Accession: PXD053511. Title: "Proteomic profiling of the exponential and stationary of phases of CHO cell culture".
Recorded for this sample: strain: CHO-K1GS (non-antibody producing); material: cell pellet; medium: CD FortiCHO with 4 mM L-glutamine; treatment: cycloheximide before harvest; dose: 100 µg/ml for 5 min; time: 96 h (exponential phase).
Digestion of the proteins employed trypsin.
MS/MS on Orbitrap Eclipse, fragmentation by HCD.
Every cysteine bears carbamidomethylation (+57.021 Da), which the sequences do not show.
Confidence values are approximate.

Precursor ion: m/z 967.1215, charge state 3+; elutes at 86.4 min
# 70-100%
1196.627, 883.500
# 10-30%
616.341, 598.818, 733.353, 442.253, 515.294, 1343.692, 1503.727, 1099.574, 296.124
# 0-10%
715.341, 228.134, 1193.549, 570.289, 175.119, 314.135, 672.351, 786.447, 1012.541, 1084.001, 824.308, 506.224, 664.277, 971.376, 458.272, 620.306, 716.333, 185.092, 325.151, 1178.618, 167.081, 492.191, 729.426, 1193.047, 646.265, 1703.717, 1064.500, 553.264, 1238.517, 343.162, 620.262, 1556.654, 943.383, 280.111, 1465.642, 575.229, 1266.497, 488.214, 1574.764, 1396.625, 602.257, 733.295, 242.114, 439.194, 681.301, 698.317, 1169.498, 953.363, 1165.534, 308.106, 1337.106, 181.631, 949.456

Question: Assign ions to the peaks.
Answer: 175.119 [y1] | 458.272 [y4] | 515.294 [y5] | 616.341 [y6] | 729.426 [y7] | 786.447 [y8] | 883.500 [y9] | 442.253 [y9++] | 1012.541 [y10] | 1099.574 [y11] | 1196.627 [y12] | 598.818 [y12++] | 1343.692 [y13] | 672.351 [y13++] | 1503.727 [y14] | 1574.764 [y15] | 1084.001 [y20++] | 1165.534 [y21++] | 228.134 [b2] | 570.289 [b6] | 733.353 [b7] | 1064.500 [b10] | 1396.625 [b13] | 1556.654 [b14] | 1703.717 [b15] | 1178.618 [y12-H2O] | 553.264 [b6-NH3] | 715.341 [b7-H2O] | 167.081 [internal-PS-H2O] | 185.092 [internal-PS] | 242.114 [internal-PSG] | 280.111 [internal-FC-CO] | 296.124 [internal-PSE-H2O] | 308.106 [internal-FC] | 314.135 [internal-PSE] | 343.162 [internal-PSGT] | 492.191 [internal-PSFC] | 506.224 [internal-PSGTY] | 664.277 [internal-PSFCTA]

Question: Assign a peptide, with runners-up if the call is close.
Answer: INPSGTYPSFCTACFPSEPGLTGPSVR (99%)

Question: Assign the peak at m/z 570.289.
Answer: m/z 570.289 corresponds to b6, i.e. the first 6 residues (INPSGT), charge 1+.